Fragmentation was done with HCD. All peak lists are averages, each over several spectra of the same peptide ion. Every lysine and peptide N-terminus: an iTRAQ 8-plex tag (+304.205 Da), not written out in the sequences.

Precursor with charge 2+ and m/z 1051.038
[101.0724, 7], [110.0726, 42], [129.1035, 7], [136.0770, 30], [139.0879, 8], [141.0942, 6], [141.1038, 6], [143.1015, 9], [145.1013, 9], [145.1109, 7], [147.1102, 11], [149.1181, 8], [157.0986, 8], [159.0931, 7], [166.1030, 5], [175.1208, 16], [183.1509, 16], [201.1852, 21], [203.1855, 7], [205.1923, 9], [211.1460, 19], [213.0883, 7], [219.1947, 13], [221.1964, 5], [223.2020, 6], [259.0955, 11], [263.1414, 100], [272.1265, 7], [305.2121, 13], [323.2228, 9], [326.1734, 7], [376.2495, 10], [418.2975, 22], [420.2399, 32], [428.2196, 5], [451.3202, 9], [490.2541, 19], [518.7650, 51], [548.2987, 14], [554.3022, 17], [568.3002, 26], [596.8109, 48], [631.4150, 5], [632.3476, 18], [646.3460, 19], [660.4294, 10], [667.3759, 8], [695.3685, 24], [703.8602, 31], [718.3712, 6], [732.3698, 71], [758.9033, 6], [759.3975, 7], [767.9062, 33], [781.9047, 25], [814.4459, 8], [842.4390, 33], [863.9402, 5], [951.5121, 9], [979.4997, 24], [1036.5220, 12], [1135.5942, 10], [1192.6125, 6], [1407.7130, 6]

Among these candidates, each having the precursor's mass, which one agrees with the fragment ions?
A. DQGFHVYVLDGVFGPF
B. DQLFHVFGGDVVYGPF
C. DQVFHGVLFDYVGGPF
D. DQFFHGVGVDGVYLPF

The answer is D.

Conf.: almost certain, 99%
Marked peaks: y2 (263.14), b11^2 (732.37), b8^2 (596.81), immonium H (110.07), b4 (842.44), b1 (420.24), b10^2 (703.86), immonium Y (136.08), b12^2 (781.90), b5 (979.50), b3 (695.37), b9^2 (646.35), LP internal (211.15), LP-CO internal (183.15), b2 (548.30), tag ion (305.21), b6 (1036.52), b7 (1135.59), a5 (951.51), GV internal (157.10), a4 (814.45), a3 (667.38), GVD internal (272.13), GV-CO internal (129.10), immonium Q (101.07), b8 (1192.61)